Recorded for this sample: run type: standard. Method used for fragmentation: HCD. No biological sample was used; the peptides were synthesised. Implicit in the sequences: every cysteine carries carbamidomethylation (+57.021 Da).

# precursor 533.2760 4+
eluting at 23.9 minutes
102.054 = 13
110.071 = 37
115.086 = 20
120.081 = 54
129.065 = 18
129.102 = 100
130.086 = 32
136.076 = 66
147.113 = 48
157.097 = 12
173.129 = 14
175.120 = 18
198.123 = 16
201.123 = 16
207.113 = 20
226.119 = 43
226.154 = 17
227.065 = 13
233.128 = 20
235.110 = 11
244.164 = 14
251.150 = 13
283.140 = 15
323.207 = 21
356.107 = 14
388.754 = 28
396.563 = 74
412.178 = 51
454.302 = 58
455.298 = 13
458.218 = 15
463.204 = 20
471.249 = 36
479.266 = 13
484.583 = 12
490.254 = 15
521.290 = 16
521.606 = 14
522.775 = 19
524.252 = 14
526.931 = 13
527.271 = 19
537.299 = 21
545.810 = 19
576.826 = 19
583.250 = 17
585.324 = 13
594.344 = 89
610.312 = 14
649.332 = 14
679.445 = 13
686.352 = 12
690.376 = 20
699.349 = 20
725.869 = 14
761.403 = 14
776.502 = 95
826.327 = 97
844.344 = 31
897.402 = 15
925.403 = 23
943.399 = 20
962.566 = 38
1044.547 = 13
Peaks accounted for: 147.113 [y1 +K] | 454.302 [y4 +PPL] | 679.445 [y6 +PK] | 776.502 [y7 +P] | 388.754 [y7 2+] | 962.566 [y9 +GE] | 545.810 [y10 2+ +Q] | 594.344 [y11 2+ +P] | 396.563 [y11 3+] | 844.344 [b7] | 129.102 [y1-H2O] | 130.086 [y1-NH3] | 537.299 [y10-NH3 2+] | 227.065 [b2-H2O] | 356.107 [b3-H2O] | 583.250 [b5-H2O] | 826.327 [b7-H2O] | 925.403 [b8-H2O] | 463.204 [b8-H2O 2+] | 102.054 [a1] | 198.123 [PQ-CO internal] | 226.119 [PQ internal] | 226.154 [PK internal] | 283.140 [PQG internal] | 323.207 [PPK internal]
Likeliest peptide: EDEARENVPQGEPPKPPLK - probable
Mods: none
Formula: C92H148N26O32
Calculated mass: 2129.0753 Da
Bond coverage: 8 of 18
Order taken from the database: E1-N7, G11-E12, P14-K15, P16-L18